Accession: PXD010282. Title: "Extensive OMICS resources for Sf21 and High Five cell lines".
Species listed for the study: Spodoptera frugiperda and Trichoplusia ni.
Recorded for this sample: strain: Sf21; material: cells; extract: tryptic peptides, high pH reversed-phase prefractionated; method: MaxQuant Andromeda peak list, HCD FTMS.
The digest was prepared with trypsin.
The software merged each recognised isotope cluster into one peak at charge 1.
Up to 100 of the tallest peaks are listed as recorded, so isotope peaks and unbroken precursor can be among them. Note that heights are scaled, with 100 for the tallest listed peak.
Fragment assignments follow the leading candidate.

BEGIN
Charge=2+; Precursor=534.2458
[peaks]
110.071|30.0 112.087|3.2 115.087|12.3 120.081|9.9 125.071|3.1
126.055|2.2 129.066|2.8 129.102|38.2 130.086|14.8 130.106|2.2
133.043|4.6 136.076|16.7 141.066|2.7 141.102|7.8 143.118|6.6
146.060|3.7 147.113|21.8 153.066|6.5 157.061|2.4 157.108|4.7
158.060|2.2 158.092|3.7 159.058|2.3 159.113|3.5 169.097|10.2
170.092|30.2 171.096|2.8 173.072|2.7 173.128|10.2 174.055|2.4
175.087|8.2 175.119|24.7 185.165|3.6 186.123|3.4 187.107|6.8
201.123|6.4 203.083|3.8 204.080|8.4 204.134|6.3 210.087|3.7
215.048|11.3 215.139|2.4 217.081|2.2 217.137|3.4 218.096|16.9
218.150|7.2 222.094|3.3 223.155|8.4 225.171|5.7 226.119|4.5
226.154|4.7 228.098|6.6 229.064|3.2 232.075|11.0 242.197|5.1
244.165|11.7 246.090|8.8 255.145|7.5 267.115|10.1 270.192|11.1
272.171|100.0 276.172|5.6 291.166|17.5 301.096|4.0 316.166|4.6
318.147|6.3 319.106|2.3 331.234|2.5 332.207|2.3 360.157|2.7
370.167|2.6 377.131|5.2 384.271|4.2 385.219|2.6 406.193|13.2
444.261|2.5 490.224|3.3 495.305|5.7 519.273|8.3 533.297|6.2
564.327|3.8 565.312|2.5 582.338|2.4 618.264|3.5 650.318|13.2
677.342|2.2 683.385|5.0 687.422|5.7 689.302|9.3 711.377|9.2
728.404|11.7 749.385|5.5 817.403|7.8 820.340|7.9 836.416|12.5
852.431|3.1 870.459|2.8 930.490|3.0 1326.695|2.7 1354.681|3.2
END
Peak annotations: {"147.113": "y1", "204.134": "y2", "291.166": "y3", "406.193": "y4", "519.273": "y5", "650.318": "y6", "749.385": "y7", "836.416": "y8", "232.075": "b2", "319.106": "b3", "129.102": "y1-H2O", "130.086": "y1-NH3", "186.123": "y2-H2O", "187.107": "y2-NH3", "301.096": "b3-H2O", "204.080": "a2", "133.043": "imm. C(cam)", "130.106": "y1-H2O M+1"}
Candidate: AC[Carbamidomethyl]SVMIDSGK
Posterior probability: 0.99
Elemental formula: C42H74N12O16S2
Monoisotopic mass: 1066.4787 Da
Mass error: -1.6 ppm
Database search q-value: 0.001